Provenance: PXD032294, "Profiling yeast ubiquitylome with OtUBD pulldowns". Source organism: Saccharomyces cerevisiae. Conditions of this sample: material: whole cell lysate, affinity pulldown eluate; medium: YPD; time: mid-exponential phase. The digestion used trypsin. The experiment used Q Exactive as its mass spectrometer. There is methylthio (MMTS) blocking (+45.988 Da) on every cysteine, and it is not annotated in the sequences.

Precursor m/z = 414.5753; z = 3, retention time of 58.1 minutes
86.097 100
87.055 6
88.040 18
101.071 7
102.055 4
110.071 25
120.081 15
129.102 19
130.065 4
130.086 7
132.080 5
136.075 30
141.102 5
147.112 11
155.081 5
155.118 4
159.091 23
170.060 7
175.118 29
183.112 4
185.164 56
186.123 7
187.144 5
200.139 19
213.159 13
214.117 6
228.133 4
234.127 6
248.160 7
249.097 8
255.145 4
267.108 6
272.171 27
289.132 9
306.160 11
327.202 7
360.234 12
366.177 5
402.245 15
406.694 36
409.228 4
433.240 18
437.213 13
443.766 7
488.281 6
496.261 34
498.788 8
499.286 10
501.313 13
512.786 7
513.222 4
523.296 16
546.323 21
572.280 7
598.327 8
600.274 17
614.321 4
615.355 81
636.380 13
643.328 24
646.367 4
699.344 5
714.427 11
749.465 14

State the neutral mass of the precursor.
1240.704 Da, which is the difference m/z − 1.00728 multiplied by 3.

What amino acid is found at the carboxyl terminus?
Arginine, i.e. R.

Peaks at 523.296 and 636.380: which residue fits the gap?
The difference is 113.084, which corresponds to leucine or isoleucine (L/I), residue mass 113.084.

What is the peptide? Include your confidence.
NIQHLLYGKR
Assignment confidence: 0.99

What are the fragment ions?
86.10 imm(L/I), 87.06 a(1), 101.07 imm(Q), 110.07 imm(H), 136.08 imm(Y), 175.12 y(1), 200.14 a(2), 228.13 b(2), 360.23 y(3), 443.77 y(7)²⁺, 499.29 y(8)-NH3²⁺, 523.30 y(4), 636.38 y(5), 749.47 y(6)
Likely co-fragmented peptide: LVNVINR/2 at m/z 414.26, with 213.16 b(2), 327.20 b(3), 402.25 y(3), 501.31 y(4), 615.36 y(5), 714.43 y(6)